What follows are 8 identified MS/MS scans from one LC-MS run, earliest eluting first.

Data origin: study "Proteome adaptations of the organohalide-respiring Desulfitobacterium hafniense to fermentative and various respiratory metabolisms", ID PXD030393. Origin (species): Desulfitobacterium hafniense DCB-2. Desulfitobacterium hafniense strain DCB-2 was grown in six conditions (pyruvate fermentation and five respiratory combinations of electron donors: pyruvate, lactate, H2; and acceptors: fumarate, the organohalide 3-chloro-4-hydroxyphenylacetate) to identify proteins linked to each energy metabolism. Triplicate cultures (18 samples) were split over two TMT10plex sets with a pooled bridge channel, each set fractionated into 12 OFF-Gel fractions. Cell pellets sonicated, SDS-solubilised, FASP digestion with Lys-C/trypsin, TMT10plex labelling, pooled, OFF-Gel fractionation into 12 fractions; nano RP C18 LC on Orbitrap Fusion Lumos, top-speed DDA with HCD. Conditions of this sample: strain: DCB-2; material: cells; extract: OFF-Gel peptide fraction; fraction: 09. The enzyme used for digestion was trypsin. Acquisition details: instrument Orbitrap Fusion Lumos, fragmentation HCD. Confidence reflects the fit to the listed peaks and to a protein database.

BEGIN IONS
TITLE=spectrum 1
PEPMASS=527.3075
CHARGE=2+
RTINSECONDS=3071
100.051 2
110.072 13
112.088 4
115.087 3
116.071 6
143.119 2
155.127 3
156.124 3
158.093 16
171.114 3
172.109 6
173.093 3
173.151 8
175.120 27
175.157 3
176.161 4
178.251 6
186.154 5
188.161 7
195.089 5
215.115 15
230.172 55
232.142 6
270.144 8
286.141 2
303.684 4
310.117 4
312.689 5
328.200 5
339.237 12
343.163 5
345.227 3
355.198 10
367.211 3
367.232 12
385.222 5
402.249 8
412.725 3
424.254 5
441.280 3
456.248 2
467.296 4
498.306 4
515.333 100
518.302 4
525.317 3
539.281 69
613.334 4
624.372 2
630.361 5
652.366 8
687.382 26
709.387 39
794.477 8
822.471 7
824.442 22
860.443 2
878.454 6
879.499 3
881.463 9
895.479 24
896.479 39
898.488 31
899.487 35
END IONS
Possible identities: {"(+229.16)-HGDIGLGR": "99%"}
Formula: C42[13C]4H77N14[15N]O13 | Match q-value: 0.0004
Interpreted peaks: 110.07 -> imm. H, 112.09 -> imm. R-NH3, 143.12 -> internal IG-CO, 158.09 -> y1-NH3, 171.11 -> internal IG, 175.12 -> y1, 215.12 -> y2-NH3, 230.17 -> tag ion, 232.14 -> y2, 286.14 -> internal GDI, 328.20 -> y3-NH3, 339.24 -> a1, 343.16 -> internal GDIG, 345.23 -> y3, 355.20 -> b5^2, 367.23 -> b1, 385.22 -> y4-NH3, 402.25 -> y4, 424.25 -> b2, 498.31 -> y5-NH3, 515.33 -> y5, 518.30 -> p-H2O^2, 539.28 -> b3, 613.33 -> y6-NH3, 624.37 -> a4, 630.36 -> y6, 652.37 -> b4, 687.38 -> y7, 709.39 -> b5, 794.48 -> a6, 822.47 -> b6, 879.50 -> b7

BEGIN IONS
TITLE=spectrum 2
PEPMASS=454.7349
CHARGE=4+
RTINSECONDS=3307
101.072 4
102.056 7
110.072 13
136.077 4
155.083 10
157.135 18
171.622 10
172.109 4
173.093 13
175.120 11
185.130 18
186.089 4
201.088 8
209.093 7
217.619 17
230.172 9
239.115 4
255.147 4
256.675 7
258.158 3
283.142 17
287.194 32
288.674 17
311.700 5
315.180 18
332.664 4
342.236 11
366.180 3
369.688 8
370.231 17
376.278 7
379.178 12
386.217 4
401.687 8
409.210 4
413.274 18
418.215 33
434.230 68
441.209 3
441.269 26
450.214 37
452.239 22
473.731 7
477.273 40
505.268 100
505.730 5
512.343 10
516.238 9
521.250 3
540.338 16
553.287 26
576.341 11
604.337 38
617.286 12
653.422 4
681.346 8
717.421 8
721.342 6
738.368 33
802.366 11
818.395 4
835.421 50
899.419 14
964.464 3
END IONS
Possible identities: {"(+229.16)-GM(+15.99)AVLAEPGQTHGM(+15.99)R": "99%"}
Formula: C72[13C]4H127N22[15N]O24S2 | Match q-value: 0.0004
Interpreted peaks: 101.07 -> imm. Q, 102.06 -> imm. E, 110.07 -> imm. H, 155.08 -> internal PG, 157.14 -> internal LA-CO, 173.09 -> internal AE-CO, 175.12 -> y1, 185.13 -> internal LA, 186.09 -> internal GQ, 201.09 -> internal AE, 230.17 -> tag ion, 239.12 -> internal TH, 258.16 -> y2-CH4SO, 283.14 -> internal PGQ, 287.19 -> b1, 315.18 -> y3-CH4SO, 369.69 -> y7-CH4SO^2, 370.23 -> b2-CH4SO, 379.18 -> y3, 401.69 -> y7^2, 418.22 -> y8-CH4SO^2, 434.23 -> b2, 441.21 -> y8-H2O^2, 441.27 -> b3-CH4SO, 450.21 -> y8^2, 452.24 -> y4-CH4SO, 477.27 -> a3, 505.27 -> b3, 505.73 -> y9-H2O^2, 516.24 -> y4, 521.25 -> internal PGQTH, 540.34 -> b4-CH4SO, 553.29 -> y5-CH4SO, 576.34 -> a4, 604.34 -> b4, 617.29 -> y5, 653.42 -> b5-CH4SO, 681.35 -> y6-CH4SO, 717.42 -> b5, 738.37 -> y7-CH4SO, 802.37 -> y7, 835.42 -> y8-CH4SO, 899.42 -> y8, 964.46 -> y9-CH4SO

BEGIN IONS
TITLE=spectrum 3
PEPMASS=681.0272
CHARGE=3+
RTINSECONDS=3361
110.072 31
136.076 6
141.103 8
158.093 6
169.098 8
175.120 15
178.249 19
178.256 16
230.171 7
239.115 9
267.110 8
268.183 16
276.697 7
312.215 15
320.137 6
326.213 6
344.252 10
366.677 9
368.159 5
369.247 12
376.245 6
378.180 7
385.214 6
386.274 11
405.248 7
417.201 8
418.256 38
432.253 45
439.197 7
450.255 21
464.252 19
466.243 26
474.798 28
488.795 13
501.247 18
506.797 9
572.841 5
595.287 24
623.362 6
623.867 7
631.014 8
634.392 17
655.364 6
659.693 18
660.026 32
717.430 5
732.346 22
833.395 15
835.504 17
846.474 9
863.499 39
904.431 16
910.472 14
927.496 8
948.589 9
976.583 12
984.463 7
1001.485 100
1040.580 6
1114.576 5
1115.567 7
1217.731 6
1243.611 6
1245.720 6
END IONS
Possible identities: {"(+229.16)-RPPAM(+15.99)EIPATHEAYGR": "99%"}
Formula: C86[13C]4H142N25[15N]O26S | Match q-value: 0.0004
Interpreted peaks: 110.07 -> imm. H, 136.08 -> imm. Y, 141.10 -> internal PA-CO, 158.09 -> y1-NH3, 169.10 -> internal PA, 175.12 -> y1, 230.17 -> tag ion, 239.12 -> internal TH, 267.11 -> internal HE, 326.21 -> b4^2, 366.68 -> y6^2, 368.16 -> internal THE, 378.18 -> y3-NH3, 386.27 -> b1, 417.20 -> y7^2, 439.20 -> internal ATHE, 464.25 -> b6^2, 466.24 -> y4, 501.25 -> y9^2, 595.29 -> y5, 634.39 -> b4-NH3, 655.36 -> b10^2, 659.69 -> p-CH4SO^3, 660.03 -> p-CH4SO^3 isotope, 732.35 -> y6, 833.40 -> y7, 863.50 -> b6-CH4SO, 904.43 -> y8, 910.47 -> b6-NH3, 927.50 -> b6, 976.58 -> b7-CH4SO, 984.46 -> y9-NH3, 1001.49 -> y9, 1040.58 -> b7, 1114.58 -> y10, 1243.61 -> y11, 1245.72 -> b10-CH4SO

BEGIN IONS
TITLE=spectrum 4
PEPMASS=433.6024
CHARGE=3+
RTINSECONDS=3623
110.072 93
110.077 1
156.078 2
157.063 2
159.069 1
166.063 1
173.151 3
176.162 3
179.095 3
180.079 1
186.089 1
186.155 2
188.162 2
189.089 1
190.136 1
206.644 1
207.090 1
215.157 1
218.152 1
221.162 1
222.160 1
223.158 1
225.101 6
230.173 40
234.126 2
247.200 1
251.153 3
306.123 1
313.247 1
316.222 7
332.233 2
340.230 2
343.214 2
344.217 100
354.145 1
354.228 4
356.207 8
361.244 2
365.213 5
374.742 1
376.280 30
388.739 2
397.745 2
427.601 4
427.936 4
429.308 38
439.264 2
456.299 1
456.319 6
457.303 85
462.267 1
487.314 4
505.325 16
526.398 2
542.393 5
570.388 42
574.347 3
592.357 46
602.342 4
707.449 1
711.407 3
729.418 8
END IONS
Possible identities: {"(+229.16)-NILHSEK(+229.16)": "99%"}
Formula: C52[13C]8H101N13[15N]2O16 | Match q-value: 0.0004
Interpreted peaks: 110.07 -> imm. H, 207.09 -> internal HS-H2O, 223.16 -> internal LH-CO, 225.10 -> internal HS, 230.17 -> tag ion, 251.15 -> internal LH, 316.22 -> a1, 344.22 -> b1, 354.15 -> internal HSE, 354.23 -> b4^2, 356.21 -> y4-H2O^2, 365.21 -> y4^2, 376.28 -> y1, 388.74 -> b5-H2O^2, 397.75 -> b5^2, 427.60 -> p-H2O^3, 427.94 -> p-H2O^3 isotope, 429.31 -> a2, 457.30 -> b2, 462.27 -> b6^2, 487.31 -> y2-H2O, 505.33 -> y2, 542.39 -> a3, 570.39 -> b3, 574.35 -> y3-H2O, 592.36 -> y3, 707.45 -> b4, 711.41 -> y4-H2O, 729.42 -> y4

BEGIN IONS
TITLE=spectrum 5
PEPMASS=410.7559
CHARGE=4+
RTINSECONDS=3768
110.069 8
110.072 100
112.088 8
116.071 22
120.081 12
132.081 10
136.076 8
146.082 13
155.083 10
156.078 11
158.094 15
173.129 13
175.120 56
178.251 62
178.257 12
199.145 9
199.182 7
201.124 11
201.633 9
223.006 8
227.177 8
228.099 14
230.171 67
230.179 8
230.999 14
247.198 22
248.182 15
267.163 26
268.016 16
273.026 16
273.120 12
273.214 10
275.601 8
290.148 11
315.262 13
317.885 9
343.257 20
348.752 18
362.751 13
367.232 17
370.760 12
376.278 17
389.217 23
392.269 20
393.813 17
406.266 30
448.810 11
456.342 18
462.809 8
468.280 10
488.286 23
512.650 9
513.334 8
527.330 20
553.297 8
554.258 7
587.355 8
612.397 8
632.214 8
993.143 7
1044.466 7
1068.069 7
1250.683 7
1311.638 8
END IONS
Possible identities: {"(+229.16)-K(+229.16)HSIEVVVDR": "98%"}
Formula: C67[13C]8H128N18[15N]2O20 | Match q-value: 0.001
Interpreted peaks: 110.07 -> imm. H, 112.09 -> imm. R-NH3, 158.09 -> y1-NH3, 175.12 -> y1, 230.17 -> tag ion, 273.12 -> y2-NH3, 290.15 -> y2, 362.75 -> b2^2, 389.22 -> y3, 406.27 -> b3^2, 462.81 -> b4^2, 488.29 -> y4, 527.33 -> b5^2, 587.36 -> y5

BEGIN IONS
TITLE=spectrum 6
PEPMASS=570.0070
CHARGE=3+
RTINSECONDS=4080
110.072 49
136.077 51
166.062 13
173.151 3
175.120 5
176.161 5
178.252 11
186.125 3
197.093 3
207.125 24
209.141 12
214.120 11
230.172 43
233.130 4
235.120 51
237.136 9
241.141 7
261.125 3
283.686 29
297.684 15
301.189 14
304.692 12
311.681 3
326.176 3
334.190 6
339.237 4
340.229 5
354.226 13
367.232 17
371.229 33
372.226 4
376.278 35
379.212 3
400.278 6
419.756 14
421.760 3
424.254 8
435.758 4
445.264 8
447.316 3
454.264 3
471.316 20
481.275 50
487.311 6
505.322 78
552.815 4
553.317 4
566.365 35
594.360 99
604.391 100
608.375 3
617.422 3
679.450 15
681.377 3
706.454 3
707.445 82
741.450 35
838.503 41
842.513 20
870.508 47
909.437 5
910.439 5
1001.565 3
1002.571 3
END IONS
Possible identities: {"(+229.16)-HGGILYPHVEK(+229.16)": "99%"}
Formula: C74[13C]8H128N18[15N]2O19 | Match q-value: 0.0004
Interpreted peaks: 110.07 -> imm. H, 136.08 -> imm. Y, 207.13 -> internal PH-CO, 209.14 -> internal HV-CO, 230.17 -> tag ion, 233.13 -> internal YP-CO, 235.12 -> internal PH, 237.14 -> internal HV, 241.14 -> b3^2, 261.13 -> internal YP, 297.68 -> b4^2, 334.19 -> internal PHV, 339.24 -> a1, 354.23 -> b5^2, 367.23 -> b1, 371.23 -> y4^2, 376.28 -> y1, 419.76 -> y5^2, 424.25 -> b2, 435.76 -> b6^2, 481.28 -> b3, 487.31 -> y2-H2O, 505.32 -> y2, 552.82 -> b8^2, 553.32 -> b8^2 isotope, 566.37 -> a4, 594.36 -> b4, 604.39 -> y3, 679.45 -> a5, 707.45 -> b5, 741.45 -> y4, 838.50 -> y5, 842.51 -> a6, 870.51 -> b6, 1001.57 -> y6, 1002.57 -> y6 isotope

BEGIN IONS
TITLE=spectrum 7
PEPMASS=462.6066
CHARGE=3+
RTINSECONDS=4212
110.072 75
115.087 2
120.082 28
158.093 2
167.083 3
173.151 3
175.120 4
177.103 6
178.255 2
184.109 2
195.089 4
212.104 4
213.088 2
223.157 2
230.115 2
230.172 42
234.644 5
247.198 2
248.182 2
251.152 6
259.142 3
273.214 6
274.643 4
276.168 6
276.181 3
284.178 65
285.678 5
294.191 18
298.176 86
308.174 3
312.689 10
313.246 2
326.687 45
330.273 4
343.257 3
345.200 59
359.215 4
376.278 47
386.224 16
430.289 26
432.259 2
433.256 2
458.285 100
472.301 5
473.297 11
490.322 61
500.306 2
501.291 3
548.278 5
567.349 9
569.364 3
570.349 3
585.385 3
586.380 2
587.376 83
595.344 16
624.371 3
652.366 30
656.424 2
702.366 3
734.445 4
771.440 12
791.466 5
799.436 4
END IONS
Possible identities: {"(+229.16)-DLHGFPNK(+229.16)": "99%"}
Formula: C58[13C]8H102N14[15N]2O16 | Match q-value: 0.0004
Interpreted peaks: 110.07 -> imm. H, 120.08 -> imm. F, 184.11 -> internal PN-CO, 195.09 -> internal HG, 212.10 -> internal PN, 223.16 -> internal LH-CO, 230.17 -> tag ion, 251.15 -> internal LH, 285.68 -> y3-NH3^2, 294.19 -> y3^2, 298.18 -> b3^2, 308.17 -> internal LHG, 326.69 -> b4^2, 345.20 -> b1, 359.22 -> y4-NH3^2, 376.28 -> y1, 430.29 -> a2, 458.29 -> b2, 473.30 -> y2-NH3, 490.32 -> y2, 567.35 -> a3, 569.36 -> y3-H2O, 570.35 -> y3-NH3, 587.38 -> y3, 595.34 -> b3, 624.37 -> a4, 652.37 -> b4, 734.45 -> y4, 771.44 -> a5, 791.47 -> y5, 799.44 -> b5

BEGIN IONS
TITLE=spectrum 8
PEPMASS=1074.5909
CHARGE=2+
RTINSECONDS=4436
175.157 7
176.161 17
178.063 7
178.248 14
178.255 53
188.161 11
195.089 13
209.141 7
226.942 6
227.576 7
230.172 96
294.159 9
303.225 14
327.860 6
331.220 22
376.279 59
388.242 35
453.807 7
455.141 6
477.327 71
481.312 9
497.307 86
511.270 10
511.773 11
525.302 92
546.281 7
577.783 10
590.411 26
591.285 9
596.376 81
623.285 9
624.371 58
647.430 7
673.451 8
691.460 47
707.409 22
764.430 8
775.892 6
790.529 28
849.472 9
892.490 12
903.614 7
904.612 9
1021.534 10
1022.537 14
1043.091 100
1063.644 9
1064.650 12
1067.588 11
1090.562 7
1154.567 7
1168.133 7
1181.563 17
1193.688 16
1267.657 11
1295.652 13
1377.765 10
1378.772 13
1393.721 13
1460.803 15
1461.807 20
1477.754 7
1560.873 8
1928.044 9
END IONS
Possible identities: {"(+229.16)-TGHVM(+15.99)GQEC(+57.02)IVTITK(+229.16)": "99%"}
Formula: C86[13C]8H160N22[15N]2O28S2 | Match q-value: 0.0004
Interpreted peaks: 195.09 -> internal GH, 230.17 -> tag ion, 294.16 -> internal GHV, 303.23 -> a1, 331.22 -> b1, 376.28 -> y1, 388.24 -> b2, 477.33 -> y2, 497.31 -> a3, 525.30 -> b3, 590.41 -> y3, 596.38 -> a4, 623.29 -> b9^2, 624.37 -> b4, 673.45 -> y4-H2O, 691.46 -> y4, 707.41 -> b5-CH4SO, 764.43 -> b6-CH4SO, 790.53 -> y5, 892.49 -> b7-CH4SO, 903.61 -> y6, 1021.53 -> b8-CH4SO, 1063.64 -> y7, 1181.56 -> b9-CH4SO, 1377.77 -> y10, 1378.77 -> y10 isotope, 1393.72 -> b11-CH4SO, 1460.80 -> y11-CH4SO, 1461.81 -> y11-CH4SO isotope